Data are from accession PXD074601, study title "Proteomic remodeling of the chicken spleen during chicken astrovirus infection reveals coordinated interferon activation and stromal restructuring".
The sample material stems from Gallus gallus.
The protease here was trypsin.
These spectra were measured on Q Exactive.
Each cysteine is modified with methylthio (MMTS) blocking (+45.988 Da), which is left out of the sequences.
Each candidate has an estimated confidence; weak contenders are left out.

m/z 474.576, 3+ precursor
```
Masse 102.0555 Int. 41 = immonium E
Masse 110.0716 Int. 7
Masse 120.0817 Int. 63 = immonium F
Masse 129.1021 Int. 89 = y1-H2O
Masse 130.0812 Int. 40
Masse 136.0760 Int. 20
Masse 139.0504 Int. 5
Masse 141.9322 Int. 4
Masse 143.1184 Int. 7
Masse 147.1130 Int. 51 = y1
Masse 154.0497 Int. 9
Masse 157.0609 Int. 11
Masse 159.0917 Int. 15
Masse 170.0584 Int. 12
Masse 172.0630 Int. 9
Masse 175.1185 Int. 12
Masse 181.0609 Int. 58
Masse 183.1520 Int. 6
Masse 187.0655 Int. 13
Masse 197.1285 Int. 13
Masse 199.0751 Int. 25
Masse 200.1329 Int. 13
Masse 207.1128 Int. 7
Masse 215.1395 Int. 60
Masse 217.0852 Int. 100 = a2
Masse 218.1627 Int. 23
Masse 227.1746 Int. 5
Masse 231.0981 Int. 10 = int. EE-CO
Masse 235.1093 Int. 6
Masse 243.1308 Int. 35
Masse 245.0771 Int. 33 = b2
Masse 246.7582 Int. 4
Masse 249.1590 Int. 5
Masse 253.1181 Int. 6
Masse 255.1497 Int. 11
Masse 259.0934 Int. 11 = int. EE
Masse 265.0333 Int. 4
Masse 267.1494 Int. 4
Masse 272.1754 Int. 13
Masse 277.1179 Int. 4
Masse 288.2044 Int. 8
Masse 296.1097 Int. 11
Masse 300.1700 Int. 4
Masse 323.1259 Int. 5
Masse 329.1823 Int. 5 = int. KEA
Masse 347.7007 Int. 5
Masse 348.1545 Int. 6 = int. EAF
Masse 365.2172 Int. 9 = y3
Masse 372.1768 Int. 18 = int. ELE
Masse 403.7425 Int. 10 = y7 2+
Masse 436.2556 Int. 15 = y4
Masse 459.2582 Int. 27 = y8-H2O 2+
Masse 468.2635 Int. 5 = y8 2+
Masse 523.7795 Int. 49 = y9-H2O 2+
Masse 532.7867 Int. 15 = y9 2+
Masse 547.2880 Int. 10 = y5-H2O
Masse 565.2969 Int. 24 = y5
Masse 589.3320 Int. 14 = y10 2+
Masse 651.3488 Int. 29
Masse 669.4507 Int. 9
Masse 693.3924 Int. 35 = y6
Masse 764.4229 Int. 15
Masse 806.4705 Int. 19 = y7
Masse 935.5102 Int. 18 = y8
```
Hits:
1. DELEELKEAFAK, high, 99%
Calculated monoisotopic mass: 1420.7086 Da
Bonds covered: 9 of 11
Observed mass: 1420.706 Da
Residues the ladder does not order: D1-E2, F10-A11